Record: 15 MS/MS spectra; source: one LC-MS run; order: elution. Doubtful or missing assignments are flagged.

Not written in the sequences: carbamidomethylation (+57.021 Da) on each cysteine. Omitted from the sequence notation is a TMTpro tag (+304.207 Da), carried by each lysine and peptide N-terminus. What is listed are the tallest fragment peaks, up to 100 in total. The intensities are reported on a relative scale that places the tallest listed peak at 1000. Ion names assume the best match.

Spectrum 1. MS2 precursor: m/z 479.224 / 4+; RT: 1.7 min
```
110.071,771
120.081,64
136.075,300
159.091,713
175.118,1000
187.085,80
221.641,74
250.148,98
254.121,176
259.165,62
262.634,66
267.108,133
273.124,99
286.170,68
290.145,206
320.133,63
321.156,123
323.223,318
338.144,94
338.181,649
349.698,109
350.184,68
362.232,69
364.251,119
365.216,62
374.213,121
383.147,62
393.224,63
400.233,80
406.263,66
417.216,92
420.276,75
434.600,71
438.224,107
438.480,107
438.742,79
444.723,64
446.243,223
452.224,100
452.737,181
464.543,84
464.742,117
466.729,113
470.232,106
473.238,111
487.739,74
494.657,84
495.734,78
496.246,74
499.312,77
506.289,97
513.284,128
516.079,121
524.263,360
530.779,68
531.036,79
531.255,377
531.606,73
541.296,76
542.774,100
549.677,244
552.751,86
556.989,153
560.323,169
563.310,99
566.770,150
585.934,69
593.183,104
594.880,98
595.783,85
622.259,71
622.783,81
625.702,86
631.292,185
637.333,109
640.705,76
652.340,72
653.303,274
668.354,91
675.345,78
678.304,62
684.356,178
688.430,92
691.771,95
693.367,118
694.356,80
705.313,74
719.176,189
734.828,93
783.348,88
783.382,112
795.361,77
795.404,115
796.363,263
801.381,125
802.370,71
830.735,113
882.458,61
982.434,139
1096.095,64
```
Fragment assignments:
* 110.07 = H immonium
* 136.08 = Y immonium
* 159.09 = W immonium
* 175.12 = y1
* 254.12 = y3-NH3++
* 262.63 = y3++
* 320.13 = int. HEA-H2O
* 321.16 = y2-NH3
* 338.14 = int. HEA
* 338.18 = y2
* 383.15 = int. NMH
* 466.73 = b6++
* 524.26 = y3
* 531.26 = b7++
* 566.77 = b8++
* 622.78 = b9-NH3++
* 631.29 = b9++
* 653.30 = y4
* 795.40 = b5
* 982.43 = y7
Best match: ASSNMHEAEEWYR (99%)

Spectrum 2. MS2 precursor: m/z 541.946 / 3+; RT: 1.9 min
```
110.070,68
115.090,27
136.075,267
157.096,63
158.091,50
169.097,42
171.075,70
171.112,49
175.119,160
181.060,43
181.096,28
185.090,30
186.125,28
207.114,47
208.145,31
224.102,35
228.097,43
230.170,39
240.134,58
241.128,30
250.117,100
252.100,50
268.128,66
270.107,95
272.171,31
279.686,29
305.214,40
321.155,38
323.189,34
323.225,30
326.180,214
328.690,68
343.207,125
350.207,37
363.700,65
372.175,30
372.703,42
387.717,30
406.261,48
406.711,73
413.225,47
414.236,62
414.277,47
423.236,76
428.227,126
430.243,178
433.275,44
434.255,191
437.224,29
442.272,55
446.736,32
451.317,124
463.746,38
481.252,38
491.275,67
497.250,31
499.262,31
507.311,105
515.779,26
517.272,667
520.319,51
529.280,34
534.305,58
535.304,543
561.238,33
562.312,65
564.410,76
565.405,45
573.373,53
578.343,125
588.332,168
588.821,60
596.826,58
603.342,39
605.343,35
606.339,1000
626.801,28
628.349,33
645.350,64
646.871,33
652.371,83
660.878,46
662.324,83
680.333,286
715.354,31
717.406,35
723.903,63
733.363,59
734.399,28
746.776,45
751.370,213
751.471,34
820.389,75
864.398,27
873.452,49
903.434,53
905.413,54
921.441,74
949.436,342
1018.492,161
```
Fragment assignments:
* 136.08 = Y immonium
* 157.10 = int. SP-CO
* 158.09 = y1-NH3
* 169.10 = int. AP
* 171.08 = int. TS(-h2o)
* 175.12 = y1
* 185.09 = int. SP
* 250.12 = int. PTS(-h2o)-H2O
* 268.13 = int. PTS(-h2o)
* 305.21 = tag ion
* 326.18 = y3-NH3
* 343.21 = y3
* 406.26 = a1
* 430.24 = y4
* 434.26 = b1
* 499.26 = y5-H2O
* 507.31 = a2
* 517.27 = y5
* 535.30 = b2
* 578.34 = a3
* 588.33 = b3-H2O
* 606.34 = b3
* 662.32 = y6-H2O
* 680.33 = y6
* 733.36 = y7-H2O
* 751.37 = y7
* 820.39 = y8
* 873.45 = b6
* 903.43 = y9-H2O
* 921.44 = y9
* 1018.49 = y10
Best match: ETAPTS(-h2o)AYSSPAR (70%); else ETAPT(-h2o)SAYSSPAR (20%)
The fragments leave the site open.

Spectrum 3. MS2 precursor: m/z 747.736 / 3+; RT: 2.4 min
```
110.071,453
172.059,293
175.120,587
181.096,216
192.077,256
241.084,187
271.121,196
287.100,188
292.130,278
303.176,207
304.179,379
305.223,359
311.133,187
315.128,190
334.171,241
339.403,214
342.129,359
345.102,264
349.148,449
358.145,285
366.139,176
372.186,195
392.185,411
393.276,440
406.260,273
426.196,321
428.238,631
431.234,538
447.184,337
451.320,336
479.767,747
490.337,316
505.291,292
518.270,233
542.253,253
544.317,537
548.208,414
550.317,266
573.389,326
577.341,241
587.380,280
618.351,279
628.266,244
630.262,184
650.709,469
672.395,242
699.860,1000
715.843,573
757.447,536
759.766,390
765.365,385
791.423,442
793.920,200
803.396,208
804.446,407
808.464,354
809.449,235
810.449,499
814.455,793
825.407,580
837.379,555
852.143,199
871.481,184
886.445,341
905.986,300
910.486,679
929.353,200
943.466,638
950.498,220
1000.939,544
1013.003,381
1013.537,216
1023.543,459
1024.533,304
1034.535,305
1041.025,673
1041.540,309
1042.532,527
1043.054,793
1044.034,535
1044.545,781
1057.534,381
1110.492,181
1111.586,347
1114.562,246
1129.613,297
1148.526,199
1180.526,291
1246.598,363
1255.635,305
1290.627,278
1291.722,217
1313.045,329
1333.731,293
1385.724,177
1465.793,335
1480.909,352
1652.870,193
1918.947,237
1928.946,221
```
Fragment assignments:
* 175.12 = y1
* 303.18 = y2
* 431.23 = y3
* 544.32 = y4
* 810.45 = y11++
* 837.38 = b5
* 905.99 = b11++
* 1291.72 = y8
Best match: SDDNTIGKEEIQQR (65%)

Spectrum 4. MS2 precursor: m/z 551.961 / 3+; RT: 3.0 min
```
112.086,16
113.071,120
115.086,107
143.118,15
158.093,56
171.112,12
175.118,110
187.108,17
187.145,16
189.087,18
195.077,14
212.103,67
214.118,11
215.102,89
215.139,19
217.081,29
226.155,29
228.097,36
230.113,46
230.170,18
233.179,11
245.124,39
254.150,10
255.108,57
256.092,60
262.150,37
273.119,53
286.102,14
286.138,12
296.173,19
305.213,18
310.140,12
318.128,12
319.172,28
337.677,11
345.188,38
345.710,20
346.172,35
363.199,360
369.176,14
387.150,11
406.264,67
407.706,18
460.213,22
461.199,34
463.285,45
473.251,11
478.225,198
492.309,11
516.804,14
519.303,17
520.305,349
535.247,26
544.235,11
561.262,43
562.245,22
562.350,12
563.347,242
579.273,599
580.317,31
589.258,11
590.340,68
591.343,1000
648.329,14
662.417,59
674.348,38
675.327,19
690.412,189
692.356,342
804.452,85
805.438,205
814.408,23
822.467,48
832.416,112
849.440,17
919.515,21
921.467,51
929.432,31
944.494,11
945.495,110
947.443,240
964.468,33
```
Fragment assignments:
* 112.09 = R-NH3 immonium
* 143.12 = int. AV-CO
* 158.09 = y1-NH3
* 171.11 = int. AV
* 175.12 = y1
* 187.11 = int. VD-CO
* 187.15 = int. LT-CO
* 189.09 = int. TS
* 215.10 = int. VD
* 215.14 = int. LT
* 217.08 = int. TD
* 245.12 = y2-NH3
* 262.15 = y2
* 273.12 = int. DR(cit)
* 286.14 = int. AVD
* 305.21 = tag ion
* 318.13 = int. TDT
* 337.68 = y6-H2O++
* 345.19 = y3-H2O
* 346.17 = y3-NH3
* 363.20 = y3
* 406.26 = b1
* 460.21 = y4-H2O
* 461.20 = y4-NH3
* 463.29 = b2
* 473.25 = b7-NH3++
* 478.23 = y4
* 492.31 = a3
* 520.31 = b3
* 561.26 = y5-H2O
* 562.25 = y5-NH3
* 563.35 = a4
* 579.27 = y5
* 580.32 = b9-NH3++
* 591.34 = b4
* 662.42 = a5
* 674.35 = y6-H2O
* 675.33 = y6-NH3
* 690.41 = b5
* 692.36 = y6
* 805.44 = b6
* 832.42 = y7-NH3
* 849.44 = y7
* 945.50 = b7-NH3
* 947.44 = y8-NH3
* 964.47 = y8
Best match: TGGAVDR(cit)LTDTSR (90%)

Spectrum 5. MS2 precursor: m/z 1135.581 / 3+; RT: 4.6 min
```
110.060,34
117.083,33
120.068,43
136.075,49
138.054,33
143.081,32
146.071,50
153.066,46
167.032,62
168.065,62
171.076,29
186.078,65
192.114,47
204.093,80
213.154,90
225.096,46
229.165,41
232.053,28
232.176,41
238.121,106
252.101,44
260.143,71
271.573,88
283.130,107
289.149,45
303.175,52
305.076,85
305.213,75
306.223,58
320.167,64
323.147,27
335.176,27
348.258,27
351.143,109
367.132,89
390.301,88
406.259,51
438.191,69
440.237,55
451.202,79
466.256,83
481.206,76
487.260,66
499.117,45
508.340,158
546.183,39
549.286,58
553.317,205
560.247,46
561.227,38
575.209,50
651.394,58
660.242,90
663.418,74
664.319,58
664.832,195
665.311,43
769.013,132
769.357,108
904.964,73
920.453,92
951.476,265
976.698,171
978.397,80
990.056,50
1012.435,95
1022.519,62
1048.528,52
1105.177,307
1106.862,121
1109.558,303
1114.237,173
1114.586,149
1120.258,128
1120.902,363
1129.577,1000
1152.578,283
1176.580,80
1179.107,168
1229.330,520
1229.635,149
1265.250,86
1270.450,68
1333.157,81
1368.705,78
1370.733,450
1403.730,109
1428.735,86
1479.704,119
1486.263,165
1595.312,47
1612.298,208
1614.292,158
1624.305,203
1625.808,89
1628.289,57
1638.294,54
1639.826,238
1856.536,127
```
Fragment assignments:
* 303.18 = y2
* 305.21 = tag ion
* 406.26 = a1
* 440.24 = y3
* 549.29 = b2
* 553.32 = y4
* 664.32 = b3
* 1114.59 = b14++
* 1129.58 = prec-NH3+++
* 1176.58 = y9
* 1179.11 = b15++
* 1368.71 = b18++
* 1370.73 = y20++
* 1479.70 = y12
Best match: EDDSIRPFKVETSDEEIHDLHQR at M+1 (75%)

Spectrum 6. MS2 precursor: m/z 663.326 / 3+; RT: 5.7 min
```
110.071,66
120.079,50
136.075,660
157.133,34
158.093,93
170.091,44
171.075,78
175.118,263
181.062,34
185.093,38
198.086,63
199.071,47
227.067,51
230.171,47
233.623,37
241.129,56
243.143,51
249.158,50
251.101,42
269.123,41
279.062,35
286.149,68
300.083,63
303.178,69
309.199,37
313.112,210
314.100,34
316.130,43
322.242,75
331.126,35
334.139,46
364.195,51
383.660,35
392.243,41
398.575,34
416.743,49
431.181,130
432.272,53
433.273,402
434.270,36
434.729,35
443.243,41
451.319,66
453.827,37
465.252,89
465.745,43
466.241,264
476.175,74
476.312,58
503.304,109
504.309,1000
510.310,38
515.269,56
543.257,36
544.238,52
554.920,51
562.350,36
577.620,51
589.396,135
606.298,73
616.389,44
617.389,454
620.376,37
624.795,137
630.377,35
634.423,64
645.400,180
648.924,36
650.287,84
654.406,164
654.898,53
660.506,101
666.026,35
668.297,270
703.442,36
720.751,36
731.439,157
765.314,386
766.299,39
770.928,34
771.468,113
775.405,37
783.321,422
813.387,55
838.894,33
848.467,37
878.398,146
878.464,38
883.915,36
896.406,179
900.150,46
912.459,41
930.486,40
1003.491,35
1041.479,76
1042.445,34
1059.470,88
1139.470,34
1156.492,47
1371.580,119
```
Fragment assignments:
* 136.08 = Y immonium
* 158.09 = y1-NH3
* 171.08 = int. TD(-h2o)-CO
* 175.12 = y1
* 181.06 = int. TD(-h2o)-H2O
* 199.07 = int. TD(-h2o)
* 233.62 = y3++
* 286.15 = y2-NH3
* 303.18 = y2
* 313.11 = int. NTD(-h2o)
* 383.66 = y6-NH3++
* 433.27 = b1
* 466.24 = y3
* 476.18 = int. NTD(-h2o)Y
* 476.31 = a2
* 504.31 = b2
* 589.40 = a3
* 617.39 = b3
* 650.29 = y5-H2O
* 668.30 = y5
* 703.44 = a4
* 731.44 = b4
* 765.31 = y6-H2O
* 766.30 = y6-NH3
* 783.32 = y6
* 878.40 = y7-H2O
* 896.41 = y7
* 912.46 = b6-NH3
* 1041.48 = y8-H2O
* 1042.45 = y8-NH3
* 1059.47 = y8
* 1139.47 = y9-NH3
* 1156.49 = y9
* 1371.58 = y11
Best match: QALNTD(-h2o)YLDSDYQR (85%)

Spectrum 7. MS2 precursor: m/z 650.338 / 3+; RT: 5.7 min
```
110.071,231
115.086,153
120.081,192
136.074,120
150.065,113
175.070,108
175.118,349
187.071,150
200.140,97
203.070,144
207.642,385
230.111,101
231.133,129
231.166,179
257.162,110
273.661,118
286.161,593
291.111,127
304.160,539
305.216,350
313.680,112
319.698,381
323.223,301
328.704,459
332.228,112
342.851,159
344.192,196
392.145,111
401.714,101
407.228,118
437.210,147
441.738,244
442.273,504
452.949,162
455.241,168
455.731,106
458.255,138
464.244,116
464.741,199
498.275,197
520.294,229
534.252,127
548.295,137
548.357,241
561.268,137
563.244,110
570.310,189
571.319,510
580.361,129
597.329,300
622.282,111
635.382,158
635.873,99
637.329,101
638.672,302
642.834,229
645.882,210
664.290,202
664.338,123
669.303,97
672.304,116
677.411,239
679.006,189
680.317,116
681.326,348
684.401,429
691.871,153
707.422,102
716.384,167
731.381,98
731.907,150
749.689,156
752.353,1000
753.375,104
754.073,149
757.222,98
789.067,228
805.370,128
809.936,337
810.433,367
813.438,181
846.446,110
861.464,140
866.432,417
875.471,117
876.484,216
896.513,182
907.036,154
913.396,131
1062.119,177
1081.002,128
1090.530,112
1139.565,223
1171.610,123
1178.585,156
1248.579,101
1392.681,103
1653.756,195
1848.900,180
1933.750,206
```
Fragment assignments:
* 110.07 = H immonium
* 120.08 = F immonium
* 175.12 = y1
* 286.16 = b2++
* 304.16 = y2
* 305.22 = tag ion
* 407.23 = b4++
* 442.27 = b1
* 455.73 = b5-H2O++
* 464.74 = b5++
* 534.25 = y4
* 571.32 = b2
* 664.29 = y5-NH3
* 681.33 = y5
* 684.40 = b3
* 752.35 = y6
* 813.44 = b4
* 1248.58 = y10-NH3
Best match: HEIEN(deam)LRAFTEER (90%)

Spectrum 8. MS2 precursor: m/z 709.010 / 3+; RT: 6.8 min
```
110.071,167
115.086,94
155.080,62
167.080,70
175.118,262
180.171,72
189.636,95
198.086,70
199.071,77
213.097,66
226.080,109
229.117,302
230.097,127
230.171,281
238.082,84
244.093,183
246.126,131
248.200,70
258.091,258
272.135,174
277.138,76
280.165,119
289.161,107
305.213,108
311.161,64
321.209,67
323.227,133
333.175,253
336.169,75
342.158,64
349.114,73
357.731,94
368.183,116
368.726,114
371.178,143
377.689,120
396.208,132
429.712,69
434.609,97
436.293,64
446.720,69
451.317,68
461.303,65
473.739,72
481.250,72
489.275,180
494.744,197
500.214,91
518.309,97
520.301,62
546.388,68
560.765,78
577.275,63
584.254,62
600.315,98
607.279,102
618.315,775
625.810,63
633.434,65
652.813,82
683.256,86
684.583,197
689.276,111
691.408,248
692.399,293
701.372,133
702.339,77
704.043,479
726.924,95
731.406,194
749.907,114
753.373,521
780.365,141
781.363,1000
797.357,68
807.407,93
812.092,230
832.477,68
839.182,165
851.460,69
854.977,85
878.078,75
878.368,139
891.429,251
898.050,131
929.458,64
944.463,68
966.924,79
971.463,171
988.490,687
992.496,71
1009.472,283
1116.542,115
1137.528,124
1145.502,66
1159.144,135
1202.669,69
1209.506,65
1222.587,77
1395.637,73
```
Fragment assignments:
* 175.12 = y1
* 272.14 = y2-NH3
* 289.16 = y2
* 305.21 = tag ion
* 489.28 = y4
* 494.74 = y8++
* 500.21 = int. PCLE
* 607.28 = y10-H2O++
* 618.32 = y5
* 731.41 = y6
* 753.37 = a4
* 781.36 = b4
* 891.43 = y7
* 971.46 = y8-NH3
* 988.49 = y8
* 1009.47 = b6
* 1116.54 = y9
* 1137.53 = b7
Best match: T(-h2o)DDYLDQPCLETVNR (45%); else TDD(-h2o)YLDQPCLETVNR (20%); else TD(-h2o)DYLDQPCLETVNR (20%)
The fragments leave the site open.

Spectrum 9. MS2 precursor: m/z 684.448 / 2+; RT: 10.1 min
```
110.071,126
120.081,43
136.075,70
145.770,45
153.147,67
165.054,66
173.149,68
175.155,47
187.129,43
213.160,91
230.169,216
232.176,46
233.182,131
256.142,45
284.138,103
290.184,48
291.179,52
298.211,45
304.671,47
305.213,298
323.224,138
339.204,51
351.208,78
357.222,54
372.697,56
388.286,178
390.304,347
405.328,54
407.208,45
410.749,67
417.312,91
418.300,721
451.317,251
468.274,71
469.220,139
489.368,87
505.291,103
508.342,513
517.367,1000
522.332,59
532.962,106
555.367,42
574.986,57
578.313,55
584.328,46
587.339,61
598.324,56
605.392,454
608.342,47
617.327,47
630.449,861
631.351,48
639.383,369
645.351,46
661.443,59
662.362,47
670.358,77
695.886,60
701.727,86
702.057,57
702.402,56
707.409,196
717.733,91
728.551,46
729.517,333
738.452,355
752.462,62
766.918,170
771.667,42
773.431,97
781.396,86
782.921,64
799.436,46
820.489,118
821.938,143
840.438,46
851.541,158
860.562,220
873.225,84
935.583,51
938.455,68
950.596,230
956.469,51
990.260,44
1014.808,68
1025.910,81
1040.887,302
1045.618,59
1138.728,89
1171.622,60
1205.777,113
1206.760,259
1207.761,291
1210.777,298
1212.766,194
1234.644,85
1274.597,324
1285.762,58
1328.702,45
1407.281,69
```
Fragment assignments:
* 305.21 = tag ion
* 390.30 = a1
* 418.30 = b1
* 451.32 = y1
* 489.37 = a2
* 508.34 = y2
* 517.37 = b2
* 630.45 = b3
* 639.38 = y3
* 729.52 = b4
* 738.45 = y4
* 851.54 = y5
* 860.56 = b5
* 950.60 = y6
Best match: LVIVMGK (99%)

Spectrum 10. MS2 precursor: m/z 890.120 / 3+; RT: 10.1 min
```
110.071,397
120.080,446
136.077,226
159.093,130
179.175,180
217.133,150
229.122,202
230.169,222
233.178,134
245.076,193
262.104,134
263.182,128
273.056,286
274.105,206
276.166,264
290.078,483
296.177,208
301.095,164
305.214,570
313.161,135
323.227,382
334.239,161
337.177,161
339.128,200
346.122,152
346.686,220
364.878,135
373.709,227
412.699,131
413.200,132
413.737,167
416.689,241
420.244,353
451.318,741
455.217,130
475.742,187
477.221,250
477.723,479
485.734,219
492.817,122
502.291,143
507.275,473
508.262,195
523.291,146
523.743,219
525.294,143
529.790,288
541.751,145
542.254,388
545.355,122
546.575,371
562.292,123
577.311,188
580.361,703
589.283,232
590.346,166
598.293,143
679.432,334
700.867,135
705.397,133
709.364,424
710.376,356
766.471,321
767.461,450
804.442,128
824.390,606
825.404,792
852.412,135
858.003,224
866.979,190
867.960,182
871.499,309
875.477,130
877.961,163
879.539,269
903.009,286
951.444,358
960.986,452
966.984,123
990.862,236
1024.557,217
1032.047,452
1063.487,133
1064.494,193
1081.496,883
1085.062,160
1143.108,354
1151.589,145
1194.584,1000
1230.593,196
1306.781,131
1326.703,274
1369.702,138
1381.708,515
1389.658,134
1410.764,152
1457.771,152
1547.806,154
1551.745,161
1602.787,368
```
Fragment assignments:
* 120.08 = F immonium
* 305.21 = tag ion
* 346.12 = int. TDE
* 420.24 = b1
* 451.32 = y1
* 507.28 = b2
* 580.36 = y2
* 679.43 = y3
* 709.36 = b4
* 766.47 = y4
* 824.39 = b5
* 879.54 = y5
* 1063.49 = b7-H2O
* 1064.49 = b7-H2O iso1
* 1081.50 = b7
* 1151.59 = y7-NH3
* 1194.58 = b8
Best match: DSTTDEQLFRCELSVEK at M+3 (85%); else DSTTDEQ(deam)LFRCELSVEK at M+2 (5%)
Either deamidation, or the instrument picked a heavier isotope.

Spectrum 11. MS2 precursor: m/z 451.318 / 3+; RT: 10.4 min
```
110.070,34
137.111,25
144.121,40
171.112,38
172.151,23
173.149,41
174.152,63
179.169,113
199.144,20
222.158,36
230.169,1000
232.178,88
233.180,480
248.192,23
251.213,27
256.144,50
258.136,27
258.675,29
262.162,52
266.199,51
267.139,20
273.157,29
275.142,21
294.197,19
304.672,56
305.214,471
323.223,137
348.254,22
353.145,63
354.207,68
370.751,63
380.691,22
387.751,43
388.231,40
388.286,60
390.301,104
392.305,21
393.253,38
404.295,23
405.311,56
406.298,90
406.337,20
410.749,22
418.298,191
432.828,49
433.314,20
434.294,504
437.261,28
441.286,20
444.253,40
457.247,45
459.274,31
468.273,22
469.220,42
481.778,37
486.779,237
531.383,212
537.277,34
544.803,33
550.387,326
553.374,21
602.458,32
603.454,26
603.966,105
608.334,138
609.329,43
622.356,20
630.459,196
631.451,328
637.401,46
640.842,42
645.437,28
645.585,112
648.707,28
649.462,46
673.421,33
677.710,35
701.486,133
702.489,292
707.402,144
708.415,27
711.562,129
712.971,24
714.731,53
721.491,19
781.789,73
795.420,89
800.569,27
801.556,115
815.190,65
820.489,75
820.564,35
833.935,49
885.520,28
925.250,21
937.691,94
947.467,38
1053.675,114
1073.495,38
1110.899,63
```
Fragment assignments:
* 305.21 = tag ion
* 390.30 = a1
* 418.30 = b1
* 434.29 = y1-NH3
* 531.38 = b2
* 550.39 = y2
* 602.46 = a3
* 630.46 = b3
* 631.45 = y3-H2O
* 649.46 = y3
* 701.49 = b4
* 702.49 = y4-H2O
* 800.57 = b5
Best match: ILVAVVK at M+2 (95%)

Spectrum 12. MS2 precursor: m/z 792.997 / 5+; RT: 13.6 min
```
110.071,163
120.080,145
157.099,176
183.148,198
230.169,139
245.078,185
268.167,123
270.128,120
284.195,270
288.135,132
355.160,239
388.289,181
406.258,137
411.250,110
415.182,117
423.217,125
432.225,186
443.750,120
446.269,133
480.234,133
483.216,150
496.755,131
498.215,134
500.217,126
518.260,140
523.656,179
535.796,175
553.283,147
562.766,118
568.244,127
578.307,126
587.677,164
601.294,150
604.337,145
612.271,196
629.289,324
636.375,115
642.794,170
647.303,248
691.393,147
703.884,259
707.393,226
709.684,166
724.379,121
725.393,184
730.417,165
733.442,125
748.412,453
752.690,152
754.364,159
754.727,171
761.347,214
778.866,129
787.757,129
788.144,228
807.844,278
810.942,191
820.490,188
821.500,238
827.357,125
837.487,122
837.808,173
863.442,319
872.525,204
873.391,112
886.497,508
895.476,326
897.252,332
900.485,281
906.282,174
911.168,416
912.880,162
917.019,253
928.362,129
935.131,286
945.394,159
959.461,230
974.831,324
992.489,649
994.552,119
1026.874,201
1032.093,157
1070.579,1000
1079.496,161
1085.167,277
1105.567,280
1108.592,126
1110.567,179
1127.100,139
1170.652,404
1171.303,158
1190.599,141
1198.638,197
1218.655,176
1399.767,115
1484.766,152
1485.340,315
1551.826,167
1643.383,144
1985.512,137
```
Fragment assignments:
* 268.17 = int. PLG
* 355.16 = int. PEQ
* 406.26 = a1
* 415.18 = int. LGDE
* 443.75 = y8++
* 446.27 = y4
* 483.22 = int. PEQQ
* 518.26 = int. PLGYS
* 535.80 = y10++
* 578.31 = b3
* 647.30 = int. PLGYSE
* 691.39 = b4
* 748.41 = b5
* 863.44 = b6
* 886.50 = y8
* 992.49 = b7
* 1070.58 = y10
* 1105.57 = b8
* 1198.64 = y12
* 1218.66 = b9
* 1484.77 = y16
Best match: EGSLGDELLPLGYSEPEQQEGASAGAPSPTLELASR at M+1 (85%)

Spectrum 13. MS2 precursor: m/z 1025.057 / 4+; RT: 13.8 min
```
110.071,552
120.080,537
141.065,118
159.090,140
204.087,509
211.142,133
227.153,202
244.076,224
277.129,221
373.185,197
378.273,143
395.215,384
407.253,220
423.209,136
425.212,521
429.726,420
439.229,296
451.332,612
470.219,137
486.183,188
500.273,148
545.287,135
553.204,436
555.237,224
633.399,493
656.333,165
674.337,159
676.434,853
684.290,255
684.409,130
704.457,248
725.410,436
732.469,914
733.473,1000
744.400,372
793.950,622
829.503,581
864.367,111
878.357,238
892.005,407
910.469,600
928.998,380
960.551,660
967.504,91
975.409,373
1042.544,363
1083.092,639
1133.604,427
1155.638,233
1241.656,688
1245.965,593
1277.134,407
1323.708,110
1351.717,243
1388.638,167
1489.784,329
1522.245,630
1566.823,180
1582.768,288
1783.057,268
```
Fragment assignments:
* 110.07 = H immonium
* 120.08 = F immonium
* 407.25 = y4++
* 423.21 = int. PPPM
* 545.29 = int. PHPVN
* 633.40 = b3
* 676.43 = y3
* 684.29 = int. PPPMCT
* 732.47 = b4
* 733.47 = b4 iso1
* 793.95 = y11++
* 829.50 = b5
* 892.01 = y13++
* 960.55 = y14++
* 1783.06 = y13
Best match: QTVVPPPMCTYQLLFPHPVNQVTFLAHPQK at M+1 (90%)

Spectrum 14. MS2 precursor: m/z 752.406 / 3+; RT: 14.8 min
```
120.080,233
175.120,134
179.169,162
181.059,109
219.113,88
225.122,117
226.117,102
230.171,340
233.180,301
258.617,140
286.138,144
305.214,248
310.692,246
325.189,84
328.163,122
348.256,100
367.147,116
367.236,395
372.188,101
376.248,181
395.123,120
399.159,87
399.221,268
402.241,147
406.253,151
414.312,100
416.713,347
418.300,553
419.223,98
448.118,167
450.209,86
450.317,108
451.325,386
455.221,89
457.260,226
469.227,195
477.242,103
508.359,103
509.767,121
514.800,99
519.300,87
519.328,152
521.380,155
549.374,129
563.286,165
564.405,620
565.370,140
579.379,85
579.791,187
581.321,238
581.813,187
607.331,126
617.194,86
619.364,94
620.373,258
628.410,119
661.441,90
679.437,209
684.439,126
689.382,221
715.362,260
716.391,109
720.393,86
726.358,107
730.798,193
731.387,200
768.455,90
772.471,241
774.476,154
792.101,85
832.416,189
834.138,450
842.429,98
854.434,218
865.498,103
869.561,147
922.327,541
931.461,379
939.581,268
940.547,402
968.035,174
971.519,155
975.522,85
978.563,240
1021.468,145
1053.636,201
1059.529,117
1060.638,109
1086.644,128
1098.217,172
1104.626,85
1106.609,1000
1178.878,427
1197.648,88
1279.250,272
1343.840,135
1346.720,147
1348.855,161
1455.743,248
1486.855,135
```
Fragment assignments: none
Best match: no confident match

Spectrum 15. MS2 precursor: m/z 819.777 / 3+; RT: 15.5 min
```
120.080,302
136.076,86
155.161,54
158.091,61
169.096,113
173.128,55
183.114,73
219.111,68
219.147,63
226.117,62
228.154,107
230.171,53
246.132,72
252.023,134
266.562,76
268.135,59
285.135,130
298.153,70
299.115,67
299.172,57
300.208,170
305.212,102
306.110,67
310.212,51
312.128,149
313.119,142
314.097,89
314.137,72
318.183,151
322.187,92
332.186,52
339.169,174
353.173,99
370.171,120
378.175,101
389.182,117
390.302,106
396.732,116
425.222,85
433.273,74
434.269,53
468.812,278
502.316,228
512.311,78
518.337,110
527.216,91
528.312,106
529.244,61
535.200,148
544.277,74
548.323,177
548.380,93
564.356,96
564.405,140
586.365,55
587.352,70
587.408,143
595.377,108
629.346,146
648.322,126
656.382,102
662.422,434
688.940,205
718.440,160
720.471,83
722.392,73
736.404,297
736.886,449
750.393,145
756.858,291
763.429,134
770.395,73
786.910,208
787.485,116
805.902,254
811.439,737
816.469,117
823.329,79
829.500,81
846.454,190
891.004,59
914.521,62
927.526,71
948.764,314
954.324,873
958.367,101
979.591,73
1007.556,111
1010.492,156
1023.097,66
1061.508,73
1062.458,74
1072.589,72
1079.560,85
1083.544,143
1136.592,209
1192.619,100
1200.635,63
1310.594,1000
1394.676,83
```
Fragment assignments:
* 120.08 = F immonium
* 136.08 = Y immonium
* 158.09 = y1-NH3
* 305.21 = tag ion
* 629.35 = y5
* 662.42 = b3
* 914.52 = y8
* 979.59 = b6
* 1072.59 = y10
* 1200.64 = y11
Best match: PFLFAVYDQSATALHFLGR (60%)

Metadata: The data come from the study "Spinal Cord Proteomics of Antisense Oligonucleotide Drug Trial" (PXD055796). The material is from Homo sapiens. Sample details: run type: fraction series; material: spinal cord tissue; extract: high-pH reversed-phase peptide fraction; fraction: 49. Protein cleavage by trypsin. Instrument = Orbitrap Astral; fragmentation = HCD.